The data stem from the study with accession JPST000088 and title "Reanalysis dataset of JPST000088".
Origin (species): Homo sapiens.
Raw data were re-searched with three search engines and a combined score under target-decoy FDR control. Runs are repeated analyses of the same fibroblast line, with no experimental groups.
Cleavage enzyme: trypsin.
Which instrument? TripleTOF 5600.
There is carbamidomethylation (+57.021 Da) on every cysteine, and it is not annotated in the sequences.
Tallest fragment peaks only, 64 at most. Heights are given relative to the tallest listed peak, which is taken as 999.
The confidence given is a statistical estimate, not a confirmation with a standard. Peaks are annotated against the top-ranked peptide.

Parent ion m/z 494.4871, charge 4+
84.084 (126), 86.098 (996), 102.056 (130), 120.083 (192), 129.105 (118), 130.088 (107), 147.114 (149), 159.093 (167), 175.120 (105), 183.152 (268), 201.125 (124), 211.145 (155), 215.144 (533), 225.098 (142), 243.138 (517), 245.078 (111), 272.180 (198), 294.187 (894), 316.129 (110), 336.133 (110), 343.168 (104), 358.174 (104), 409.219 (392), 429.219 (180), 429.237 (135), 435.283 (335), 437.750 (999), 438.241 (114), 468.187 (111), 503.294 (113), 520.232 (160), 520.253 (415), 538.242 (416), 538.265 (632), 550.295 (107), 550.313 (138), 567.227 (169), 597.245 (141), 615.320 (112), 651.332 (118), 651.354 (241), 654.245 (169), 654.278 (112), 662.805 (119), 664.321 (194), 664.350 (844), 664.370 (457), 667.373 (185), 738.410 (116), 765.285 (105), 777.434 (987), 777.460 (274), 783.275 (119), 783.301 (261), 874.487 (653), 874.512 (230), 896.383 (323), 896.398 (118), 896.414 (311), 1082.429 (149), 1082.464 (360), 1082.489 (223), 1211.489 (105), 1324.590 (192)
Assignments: 86.098 (immonium L/I) | 102.056 (immonium E) | 120.083 (immonium F) | 129.105 (y1-H2O) | 130.088 (y1-NH3) | 147.114 (y1) | 159.093 (immonium W) | 215.144 (a2) | 243.138 (b2) | 294.187 (y2) | 409.219 (y3) | 429.219 (b3) | 468.187 (internal SHQD) | 520.232 (y4-H2O) | 538.242 (y4) | 651.332 (y5) | 654.278 (b11-NH3^2) | 662.805 (b11^2) | 1324.590 (b11)
Best candidate: IEWLESHQDADIEDFK
Match confidence: strong, 90%
Lower-ranked matches: n/a
Theoretical neutral mass: 1973.9007 Da | Explained intensity: 33% | Bonds covered: 7 of 15 | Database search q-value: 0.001 | Source protein: Endoplasmic reticulum chaperone BiP (HSPA5, P11021) | Protein positions: 602-617 | Residues whose order the peaks leave open: I1-E2, L4-D11